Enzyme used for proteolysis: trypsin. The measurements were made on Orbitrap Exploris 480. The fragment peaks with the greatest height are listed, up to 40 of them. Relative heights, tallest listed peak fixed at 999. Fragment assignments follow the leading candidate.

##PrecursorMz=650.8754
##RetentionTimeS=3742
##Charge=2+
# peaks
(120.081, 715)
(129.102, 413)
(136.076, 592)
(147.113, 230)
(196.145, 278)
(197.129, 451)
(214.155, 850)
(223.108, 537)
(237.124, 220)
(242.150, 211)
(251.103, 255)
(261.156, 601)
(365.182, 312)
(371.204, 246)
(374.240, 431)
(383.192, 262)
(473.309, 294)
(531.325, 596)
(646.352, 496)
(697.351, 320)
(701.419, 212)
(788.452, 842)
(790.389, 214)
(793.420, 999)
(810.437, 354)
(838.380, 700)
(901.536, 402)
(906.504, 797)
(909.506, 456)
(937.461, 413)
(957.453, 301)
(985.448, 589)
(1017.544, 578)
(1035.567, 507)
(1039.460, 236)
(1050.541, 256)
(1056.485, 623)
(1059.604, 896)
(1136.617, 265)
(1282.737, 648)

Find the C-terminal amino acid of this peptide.
Lysine [K].

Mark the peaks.
mz,ion
147.113,y1 +K
261.156,y2 +N
374.240,y3 +L
473.309,y4 +V
701.419,y6 +DI
788.452,y7 +S
901.536,y8 +L
1059.604,y10 +GT
242.150,b2 +QI
129.102,y1-H2O
383.192,b4-NH3
697.351,b7-H2O
810.437,b8-H2O
909.506,b9-H2O
214.155,a2

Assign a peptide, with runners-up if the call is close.
QIGTLSDIVLNK
Posterior probability: 99%
Could also be: none

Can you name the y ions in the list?
y1, y2, y3, y4, y6, y7, y8 and y10.

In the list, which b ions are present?
b2.

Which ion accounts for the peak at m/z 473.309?
The peak at m/z 473.309 is assigned to y4, which represents the last 4 residues (VLNK), charge 1+.